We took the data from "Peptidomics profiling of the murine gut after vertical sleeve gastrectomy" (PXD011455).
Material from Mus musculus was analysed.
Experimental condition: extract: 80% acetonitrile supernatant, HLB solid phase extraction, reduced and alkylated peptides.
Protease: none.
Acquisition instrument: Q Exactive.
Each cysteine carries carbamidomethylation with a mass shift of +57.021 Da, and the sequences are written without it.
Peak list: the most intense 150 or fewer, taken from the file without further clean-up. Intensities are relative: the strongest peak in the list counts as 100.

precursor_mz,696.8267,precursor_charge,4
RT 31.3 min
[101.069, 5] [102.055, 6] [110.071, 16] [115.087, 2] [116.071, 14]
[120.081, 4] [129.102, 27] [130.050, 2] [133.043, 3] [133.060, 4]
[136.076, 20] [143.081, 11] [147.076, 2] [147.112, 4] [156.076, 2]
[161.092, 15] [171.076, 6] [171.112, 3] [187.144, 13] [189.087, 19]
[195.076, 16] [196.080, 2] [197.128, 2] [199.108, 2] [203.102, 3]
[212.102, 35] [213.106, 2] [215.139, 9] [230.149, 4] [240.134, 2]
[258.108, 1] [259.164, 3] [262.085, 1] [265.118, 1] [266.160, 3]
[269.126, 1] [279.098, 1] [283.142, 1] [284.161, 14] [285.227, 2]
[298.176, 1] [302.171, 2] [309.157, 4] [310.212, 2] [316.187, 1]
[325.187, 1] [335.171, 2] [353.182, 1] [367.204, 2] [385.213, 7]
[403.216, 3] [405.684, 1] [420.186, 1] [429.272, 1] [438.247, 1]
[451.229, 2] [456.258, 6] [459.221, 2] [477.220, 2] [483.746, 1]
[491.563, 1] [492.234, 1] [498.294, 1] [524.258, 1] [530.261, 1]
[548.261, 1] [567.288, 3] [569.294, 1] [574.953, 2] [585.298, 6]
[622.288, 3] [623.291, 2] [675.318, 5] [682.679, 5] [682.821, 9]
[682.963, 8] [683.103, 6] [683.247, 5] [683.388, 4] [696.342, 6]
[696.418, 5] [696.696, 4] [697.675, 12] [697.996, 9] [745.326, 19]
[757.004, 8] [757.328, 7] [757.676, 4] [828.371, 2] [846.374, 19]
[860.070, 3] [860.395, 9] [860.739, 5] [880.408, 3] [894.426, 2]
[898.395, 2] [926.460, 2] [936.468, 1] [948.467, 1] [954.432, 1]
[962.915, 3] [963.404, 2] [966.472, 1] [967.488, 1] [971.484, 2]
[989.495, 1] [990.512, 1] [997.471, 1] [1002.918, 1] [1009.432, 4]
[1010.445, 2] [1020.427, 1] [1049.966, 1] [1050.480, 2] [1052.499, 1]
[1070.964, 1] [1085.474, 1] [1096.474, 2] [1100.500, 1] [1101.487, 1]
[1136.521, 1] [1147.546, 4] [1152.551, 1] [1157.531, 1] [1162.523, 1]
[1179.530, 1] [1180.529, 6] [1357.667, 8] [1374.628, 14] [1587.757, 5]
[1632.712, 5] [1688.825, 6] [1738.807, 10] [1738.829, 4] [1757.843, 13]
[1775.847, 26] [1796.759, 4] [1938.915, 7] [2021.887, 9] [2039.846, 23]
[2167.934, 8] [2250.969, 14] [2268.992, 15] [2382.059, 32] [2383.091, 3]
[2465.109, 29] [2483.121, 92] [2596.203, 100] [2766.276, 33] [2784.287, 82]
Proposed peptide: STLTLTKDEYERHNSYTCEATHK (prob. 99%)
Calculated monoisotopic mass: 2783.2821 Da
Explained intensity: 64%
Bonds covered: 17 of 22
Annotated peaks: 102.055: imm. E, 110.071: imm. H, 129.102: y1-H2O, 133.043: imm. C(cam), 136.076: imm. Y, 147.112: y1, 161.092: a2, 171.076: b2-H2O, 187.144: internal TL-CO, 189.087: b2, 197.128: internal TL-H2O, 215.139: internal TL, 230.149: internal TK, 262.085: internal TC, 265.118: internal YT, 266.160: y2-H2O, 284.161: b3-H2O, 298.176: internal TLT-H2O, 302.171: b3, 316.187: internal TLT, 367.204: y3-H2O, 385.213: y3, 403.216: b4, 429.272: internal TLTL, 438.247: y4-H2O, 456.258: y4, 498.294: b5-H2O, 567.288: y5-H2O, 585.298: y5, 745.326: y6, 757.004: y18^3, 828.371: y20^3, 846.374: y7, 898.395: y14^2, 962.915: y15^2, 989.495: b9, 1009.432: y8, 1020.427: y16^2, 1096.474: y9, 1100.500: b18^2, 1632.712: y13, 1688.825: b14, 1757.843: b15-H2O, 1775.847: b15, 1938.915: b16, 2039.846: y16, 2167.934: y17, 2250.969: y18-H2O, 2268.992: y18, 2382.059: y19, 2465.109: y20-H2O, 2483.121: y20, 2596.203: y21, 2784.287: precursor